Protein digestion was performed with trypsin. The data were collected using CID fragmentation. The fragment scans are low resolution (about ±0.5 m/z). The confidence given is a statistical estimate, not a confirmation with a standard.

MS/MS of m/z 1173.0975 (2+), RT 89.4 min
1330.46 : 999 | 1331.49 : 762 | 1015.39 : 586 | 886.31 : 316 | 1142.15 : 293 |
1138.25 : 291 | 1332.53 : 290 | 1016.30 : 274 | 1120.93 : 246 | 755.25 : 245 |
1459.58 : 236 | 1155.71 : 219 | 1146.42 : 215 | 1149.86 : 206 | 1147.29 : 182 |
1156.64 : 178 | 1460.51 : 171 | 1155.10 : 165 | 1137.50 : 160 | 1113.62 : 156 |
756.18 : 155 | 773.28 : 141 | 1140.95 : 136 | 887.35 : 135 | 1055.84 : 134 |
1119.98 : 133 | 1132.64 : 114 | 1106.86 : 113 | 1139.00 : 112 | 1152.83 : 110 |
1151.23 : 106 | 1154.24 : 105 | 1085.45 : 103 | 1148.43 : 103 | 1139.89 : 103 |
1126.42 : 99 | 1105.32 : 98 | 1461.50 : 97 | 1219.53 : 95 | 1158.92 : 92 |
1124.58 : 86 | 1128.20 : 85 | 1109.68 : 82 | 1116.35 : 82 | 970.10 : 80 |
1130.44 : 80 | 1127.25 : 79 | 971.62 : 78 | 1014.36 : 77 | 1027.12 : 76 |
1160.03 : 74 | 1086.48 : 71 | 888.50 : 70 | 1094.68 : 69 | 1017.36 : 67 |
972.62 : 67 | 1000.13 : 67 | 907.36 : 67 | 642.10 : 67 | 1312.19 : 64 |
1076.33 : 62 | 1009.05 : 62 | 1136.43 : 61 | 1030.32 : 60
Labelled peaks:
  1330.46 y11
  1459.58 y12 +E
  773.28 b6
  886.31 b7 +L
  1015.39 b8 +E
  642.10 b5-H2O
  755.25 b6-H2O
  756.18 b6-H2O isotope
  887.35 b7 isotope
  1331.49 y11 isotope
  1460.51 y12 isotope
Hits:
1. [Carbamidomethyl]-LLC[Carbamidomethyl]ESLLEPGC[Carbamidomethyl]QLESLWIK [35%]
Measured neutral mass: 2344.180 Da